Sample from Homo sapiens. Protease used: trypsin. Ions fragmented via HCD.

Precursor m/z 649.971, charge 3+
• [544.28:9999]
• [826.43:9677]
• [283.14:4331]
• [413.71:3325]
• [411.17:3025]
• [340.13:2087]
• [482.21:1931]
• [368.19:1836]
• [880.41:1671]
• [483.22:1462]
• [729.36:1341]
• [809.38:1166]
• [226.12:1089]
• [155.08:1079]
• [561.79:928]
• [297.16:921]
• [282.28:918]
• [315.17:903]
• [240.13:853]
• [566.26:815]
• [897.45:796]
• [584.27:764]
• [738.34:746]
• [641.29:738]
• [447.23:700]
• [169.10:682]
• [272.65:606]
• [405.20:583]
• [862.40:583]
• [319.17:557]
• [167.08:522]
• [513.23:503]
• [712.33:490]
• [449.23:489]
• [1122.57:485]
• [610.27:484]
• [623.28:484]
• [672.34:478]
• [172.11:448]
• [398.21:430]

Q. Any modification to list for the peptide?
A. Yes, the peptide bears cyclisation to pyroglutamate on the N-terminus.

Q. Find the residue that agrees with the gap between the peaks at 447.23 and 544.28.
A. A residue mass of 97.05, that of proline (P), matches the observed gap of 97.05.

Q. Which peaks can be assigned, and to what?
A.
319.17  y3
447.23  y5
544.28  y6
272.65  y6^2
672.34  y7
729.36  y8
413.71  y9^2
897.45  y10
449.23  y10^2
1122.57  y13
561.79  y13^2
340.13  b3
411.17  b4
482.21  b5
610.27  b6
809.38  y9-17
405.20  y9-17^2
155.08  internal-PG
169.10  internal-PA
226.12  internal-QP
240.13  internal-PAA
283.14  internal-PGQ
297.16  internal-PGAA
368.19  internal-PAAQ
483.22  internal-PAAQD
584.27  internal-PAAQDT

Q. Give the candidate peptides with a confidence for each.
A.
1) [-17.0265]-QMPAAQDTPGAAPGQPGAGSR (confident)

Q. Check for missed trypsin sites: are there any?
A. Missed sites: 0.

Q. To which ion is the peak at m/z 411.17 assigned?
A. m/z: 411.17 | Ion: b4 | Description: the first 4 residues (QMPA), charge 1+

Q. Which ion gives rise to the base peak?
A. Ion y6 is the peak at m/z 544.28: the last 6 residues (PGAGSR), charge 1+.